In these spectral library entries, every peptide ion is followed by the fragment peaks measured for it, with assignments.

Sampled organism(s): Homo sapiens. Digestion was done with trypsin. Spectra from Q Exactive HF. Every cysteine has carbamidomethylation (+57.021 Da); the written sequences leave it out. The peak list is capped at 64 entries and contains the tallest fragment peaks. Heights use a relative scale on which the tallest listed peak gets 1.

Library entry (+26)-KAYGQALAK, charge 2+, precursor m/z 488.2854
104.053 [0.639]
110.097 [0.215]
112.075 [0.099]
112.088 [0.069]
120.081 [0.101]
125.072 [0.073]
127.123 [0.107] = a1
129.102 [1.000] = y1-18
130.086 [0.519] = y1-17
136.076 [0.137] = imm. Y
138.584 [0.058]
147.113 [0.647] = y1
153.103 [0.111]
155.118 [0.437] = b1
158.093 [0.076]
175.119 [0.577]
175.148 [0.066]
183.113 [0.069]
185.092 [0.609]
201.105 [0.110]
201.124 [0.077] = y2-17
209.545 [0.060]
213.087 [0.417]
215.138 [0.100]
217.138 [0.105]
218.150 [0.389] = y2
240.134 [0.068]
246.151 [0.057]
258.144 [0.063]
304.161 [0.099]
309.090 [0.086]
322.196 [0.076]
326.115 [0.074]
331.233 [0.069] = y3
344.128 [0.103]
370.711 [0.064] = b7-18^2+
386.178 [0.087]
392.443 [0.057]
403.204 [0.550]
404.263 [0.064]
435.204 [0.117]
478.765 [0.071]
479.772 [0.329] = precursor-17^2+
500.281 [0.119]
501.247 [0.058]
518.231 [0.589]
543.290 [0.104]
548.286 [0.233]
557.275 [0.237] = b5-17
574.303 [0.206] = b5
587.358 [0.087] = y6
610.306 [0.061]
622.336 [0.061]
628.312 [0.234] = b6-17
631.313 [0.886]
645.337 [0.296] = b6
665.831 [0.124]
674.839 [0.124]
677.326 [0.120]
682.117 [0.067]
750.409 [0.248] = y7
758.420 [0.072] = b7
762.350 [0.512]
890.457 [0.098]
Reliability: 85%